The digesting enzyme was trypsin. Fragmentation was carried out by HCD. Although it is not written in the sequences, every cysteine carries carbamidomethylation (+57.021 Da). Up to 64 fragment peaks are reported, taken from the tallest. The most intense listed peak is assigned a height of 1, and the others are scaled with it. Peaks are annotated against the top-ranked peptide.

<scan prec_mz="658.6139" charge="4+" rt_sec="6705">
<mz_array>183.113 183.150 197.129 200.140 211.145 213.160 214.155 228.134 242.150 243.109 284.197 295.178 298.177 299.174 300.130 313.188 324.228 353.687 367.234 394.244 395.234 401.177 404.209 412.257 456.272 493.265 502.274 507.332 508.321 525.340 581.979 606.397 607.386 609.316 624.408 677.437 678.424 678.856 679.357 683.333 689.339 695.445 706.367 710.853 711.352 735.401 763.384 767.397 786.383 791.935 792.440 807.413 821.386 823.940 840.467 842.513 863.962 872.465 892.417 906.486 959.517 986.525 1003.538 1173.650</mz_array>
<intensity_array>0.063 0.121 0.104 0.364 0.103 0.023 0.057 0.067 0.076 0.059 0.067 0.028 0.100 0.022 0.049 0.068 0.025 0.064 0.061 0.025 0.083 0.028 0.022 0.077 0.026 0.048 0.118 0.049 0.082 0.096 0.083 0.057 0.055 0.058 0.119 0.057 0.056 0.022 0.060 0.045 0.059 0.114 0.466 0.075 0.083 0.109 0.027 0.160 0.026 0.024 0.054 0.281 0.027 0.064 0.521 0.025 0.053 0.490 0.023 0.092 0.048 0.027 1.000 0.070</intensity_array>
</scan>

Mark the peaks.
y4 (609.316), y5 (706.367), y5^2 (353.687), y6 (807.413), y6^2 (404.209), y7 (906.486), y8 (1003.538), y8^2 (502.274), y10 (1173.650), b2 (242.150), b3 (313.188), b4 (412.257), b5 (525.340), b6 (624.408), b7 (695.445), b8 (842.513), y5-17 (689.339), y8-18^2 (493.265), b3-18 (295.178), b4-18 (394.244), b4-17 (395.234), b5-18 (507.332), b6-18 (606.397), b6-17 (607.386), b7-18 (677.437), b7-17 (678.424), a2 (214.155), LP-28 internal (183.150), PV internal (197.129), LP internal (211.145), VL internal (213.160), NQ internal (243.109), LAV internal (284.197), PVT internal (298.177), QGL internal (299.174), NQG internal (300.130), GLPV internal (367.234), TNQG internal (401.177)

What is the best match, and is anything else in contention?
QLAVLVAFSSVTNQGLPVTPTFWR [almost certain, 99%]

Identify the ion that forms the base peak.
The ion at m/z 1003.538 is y8, corresponding to the last 8 residues (PVTPTFWR), charge 1+.

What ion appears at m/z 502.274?
The ion observed at m/z 502.274 is y8^2. It represents the last 8 residues (PVTPTFWR), charge 2+.